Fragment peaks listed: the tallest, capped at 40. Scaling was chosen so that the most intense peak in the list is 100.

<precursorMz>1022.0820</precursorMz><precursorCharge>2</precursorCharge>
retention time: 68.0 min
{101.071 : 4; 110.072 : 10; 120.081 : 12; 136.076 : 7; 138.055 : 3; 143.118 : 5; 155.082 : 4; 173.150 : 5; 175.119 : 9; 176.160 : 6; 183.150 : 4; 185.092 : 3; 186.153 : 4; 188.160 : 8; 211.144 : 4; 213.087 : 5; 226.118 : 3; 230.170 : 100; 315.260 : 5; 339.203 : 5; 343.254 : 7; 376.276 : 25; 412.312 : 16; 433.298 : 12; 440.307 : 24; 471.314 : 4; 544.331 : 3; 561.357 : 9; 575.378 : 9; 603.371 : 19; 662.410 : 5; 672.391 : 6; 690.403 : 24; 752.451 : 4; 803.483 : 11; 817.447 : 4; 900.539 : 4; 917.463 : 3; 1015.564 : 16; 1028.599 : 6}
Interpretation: [TMT6plex]-PLYSPLQPDIEQGK[TMT6plex]
Assignment confidence: 99%
Modified residues: a TMT 6/10/11-plex tag on the N-terminus and a TMT 6/10/11-plex tag on K14
Calculated mass: 2042.1454 Da
Error: +2.0 ppm
Intensity explained: 77%
Cleavages seen: 9 of 13
Species: Mus musculus
Neutral mass: 2042.149 Da
Peak labels:
101.071,Imm-Q
136.076,Imm-Y
183.150,PL-28 internal
185.092,SP internal
211.144,PL internal
213.087,PD internal
226.118,QP internal
230.170,cleaved tag
339.203,PLQ internal
376.276,y1
412.312,a2
433.298,y2
440.307,b2
544.331,y3-17
561.357,y3
575.378,a3
603.371,b3
662.410,a4
672.391,b4-18
690.403,b4
803.483,y5
900.539,b6
1015.564,y7
1028.599,b7

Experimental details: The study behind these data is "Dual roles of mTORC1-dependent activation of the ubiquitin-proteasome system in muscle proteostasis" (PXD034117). The sample was obtained from Mus musculus. Sample details: material: skeletal muscle. Digestion: trypsin. For these measurements the instrument was Q Exactive HF.